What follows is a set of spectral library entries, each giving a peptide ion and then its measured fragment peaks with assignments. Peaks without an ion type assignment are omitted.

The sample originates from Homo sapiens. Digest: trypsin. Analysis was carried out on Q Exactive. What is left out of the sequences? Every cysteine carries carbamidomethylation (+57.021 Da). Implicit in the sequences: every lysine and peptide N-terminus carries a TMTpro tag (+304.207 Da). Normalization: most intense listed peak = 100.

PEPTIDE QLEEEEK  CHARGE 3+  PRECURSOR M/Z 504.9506
	305.214;13.79% (tag ion)
	405.277;4.36% (a1+)
	433.273;68.95% (b1+)
	451.315;100.00% (y1+)
	518.362;6.87% (a2+)
	546.357;61.57% (b2+)
	562.352;10.80% (y2-H2O+)
	580.362;41.55% (y2+)
	647.405;6.96% (a3+)
	675.399;59.62% (b3+)
	691.394;5.98% (y3-H2O+)
	709.405;18.51% (y3+)
	776.445;8.60% (a4+)
	804.441;31.69% (b4+)
	838.446;9.45% (y4+)
	933.487;14.90% (b5+)
Certainty: near certain

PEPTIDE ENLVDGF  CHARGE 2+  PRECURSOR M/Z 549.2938
	305.214;7.41% (tag ion)
	320.124;7.26% (y3-H2O+)
	338.133;11.36% (y3+)
	434.256;9.88% (b1+)
	633.389;9.69% (a3+)
	661.383;100.00% (b3+)
	760.454;29.47% (b4+)
	875.478;16.89% (b5+)
	932.500;9.83% (b6+)
Certainty: near certain

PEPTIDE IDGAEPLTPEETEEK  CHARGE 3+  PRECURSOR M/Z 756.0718
	312.192;13.16% (PLT internal)
	328.151;3.96% (TPE internal)
	356.148;8.91% (PEE internal)
	418.301;5.37% (b1+)
	451.320;21.30% (y1+)
	533.326;8.17% (b2+)
	580.363;26.93% (y2+)
	661.385;12.65% (b4+)
	709.406;13.71% (y3+)
	790.426;100.00% (b5+)
	810.451;20.14% (y4+)
	939.491;7.38% (y5+)
	1000.561;18.12% (b7+)
	1083.601;36.28% (b8-H2O+)
	1101.614;42.26% (b8+)
	1165.590;40.09% (y7+)
Certainty: near certain